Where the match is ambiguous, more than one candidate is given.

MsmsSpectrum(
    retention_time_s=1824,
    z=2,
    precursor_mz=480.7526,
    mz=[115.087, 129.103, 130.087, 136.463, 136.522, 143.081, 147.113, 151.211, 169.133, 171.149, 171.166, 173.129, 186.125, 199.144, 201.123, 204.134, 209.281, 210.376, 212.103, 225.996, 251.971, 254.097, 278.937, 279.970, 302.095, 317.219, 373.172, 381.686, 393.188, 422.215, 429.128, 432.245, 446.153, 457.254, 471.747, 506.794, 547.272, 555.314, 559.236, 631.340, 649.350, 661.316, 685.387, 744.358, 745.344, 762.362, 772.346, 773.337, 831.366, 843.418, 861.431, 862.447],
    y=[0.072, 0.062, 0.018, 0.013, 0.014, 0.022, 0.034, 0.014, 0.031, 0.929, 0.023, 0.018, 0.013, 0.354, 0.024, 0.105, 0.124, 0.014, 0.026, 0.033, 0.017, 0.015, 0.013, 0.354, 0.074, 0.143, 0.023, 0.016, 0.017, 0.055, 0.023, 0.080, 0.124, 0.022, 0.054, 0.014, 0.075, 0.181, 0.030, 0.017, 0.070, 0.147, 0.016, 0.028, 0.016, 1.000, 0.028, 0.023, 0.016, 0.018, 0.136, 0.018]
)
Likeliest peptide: VVTNDDLGK
Confidence: 99%
Modified residues: none
Molecular formula: C40H69N11O16
Calculated monoisotopic mass: 959.4924 Da
Matched intensity: 72%
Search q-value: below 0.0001
Source protein: Beta-ketoacyl-[acyl-carrier-protein] synthase III (fabH, A0A3Q8CX95)
Species: Liquorilactobacillus hordei
Observed mass: 959.491 Da
Fragment matches:
y1 147.11
y2 204.13
y3 317.22
y4 432.25
y5 547.27
y6 661.32
y7 762.36
y7(2+) 381.69
y8 861.43
b2 199.14
y1-18 129.10
y1-17 130.09
y2-18 186.13
y7-18 744.36
y7-17 745.34
y7-17(2+) 373.17
y8-18 843.42
y8-18(2+) 422.22
a2 171.15
p-18(2+) 471.75
int. VT-28 173.13
int. VT 201.12
int. TNDD 446.15

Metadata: Cultures TCA-precipitated, acetone washed, urea lysis with glass-bead disruption, DTT reduction, chloroacetamide alkylation, trypsin digestion, C18 desalting; nanoLC C18 120 min gradient on Q Exactive HF, data-dependent HCD, label-free. Recorded for this sample: organism: Liquorilactobacillus hordei; strain: TMW 1.1822; material: whole culture cells; treatment: none (single culture); time: 10 hour; medium: water kefir medium. The enzyme used for digestion was trypsin. Fragmentation was carried out by HCD, with Q Exactive HF as the instrument.